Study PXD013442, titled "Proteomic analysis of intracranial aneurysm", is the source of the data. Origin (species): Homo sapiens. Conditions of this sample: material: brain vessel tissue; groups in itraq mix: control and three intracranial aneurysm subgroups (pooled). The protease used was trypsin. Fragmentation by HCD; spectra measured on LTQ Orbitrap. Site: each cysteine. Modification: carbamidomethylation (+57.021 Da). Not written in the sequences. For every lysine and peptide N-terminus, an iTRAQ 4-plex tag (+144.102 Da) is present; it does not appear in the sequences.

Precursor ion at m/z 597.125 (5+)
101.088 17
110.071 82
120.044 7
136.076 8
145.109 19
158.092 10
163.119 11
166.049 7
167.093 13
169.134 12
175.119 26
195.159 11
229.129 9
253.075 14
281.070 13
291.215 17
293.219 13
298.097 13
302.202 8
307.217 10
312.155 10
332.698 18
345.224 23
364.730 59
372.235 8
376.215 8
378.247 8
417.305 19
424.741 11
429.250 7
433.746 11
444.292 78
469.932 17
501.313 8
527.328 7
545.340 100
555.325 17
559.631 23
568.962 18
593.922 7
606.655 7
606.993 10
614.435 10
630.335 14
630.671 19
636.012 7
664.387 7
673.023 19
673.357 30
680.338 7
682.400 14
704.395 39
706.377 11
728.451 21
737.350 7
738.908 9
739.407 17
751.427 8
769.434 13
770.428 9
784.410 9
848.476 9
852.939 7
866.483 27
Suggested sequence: KPVDEYKDCHLAQVPSHTVVAR (0.99)
PTMs: only the fixed ones | Theoretical neutral mass: 2980.5918 Da | Intensity explained: 75% | Bonds covered: 17 of 21 | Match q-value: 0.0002 | Protein: Serotransferrin (TF, P02787) | Location: 252-273 | Species: Homo sapiens | Neutral mass: 2980.589 Da | Order not fixed by the main ion series: P2-V3, Y6-D8, V20-A21
Fragment ions: 110.071 -> imm. H; 136.076 -> imm. Y; 145.109 -> tag ion; 158.092 -> y(1)-NH3; 175.119 -> y(1); 229.129 -> y(2)-NH3; 298.097 -> CH internal; 307.217 -> b(3) 2+; 312.155 -> PVD internal; 332.698 -> y(6)-H2O 2+; 345.224 -> y(3); 364.730 -> b(4) 2+; 376.215 -> y(7)-H2O 2+; 417.305 -> b(1); 424.741 -> y(8)-H2O 2+; 429.250 -> b(5) 2+; 433.746 -> y(8) 2+; 444.292 -> y(4); 469.932 -> b(8) 3+; 527.328 -> y(5)-H2O; 545.340 -> y(5); 568.962 -> b(10) 3+; 606.655 -> b(11) 3+; 606.993 -> b(11) 3+ M+1; 630.335 -> b(12) 3+; 630.671 -> b(12) 3+ M+1; 664.387 -> y(6)-H2O; 673.023 -> b(13) 3+; 673.357 -> b(13) 3+ M+1; 680.338 -> DEYK internal; 682.400 -> y(6); 704.395 -> b(8) 2+; 728.451 -> b(4); 751.427 -> y(7)-H2O; 769.434 -> y(7); 784.410 -> b(9) 2+; 848.476 -> y(8)-H2O; 852.939 -> b(10) 2+; 866.483 -> y(8)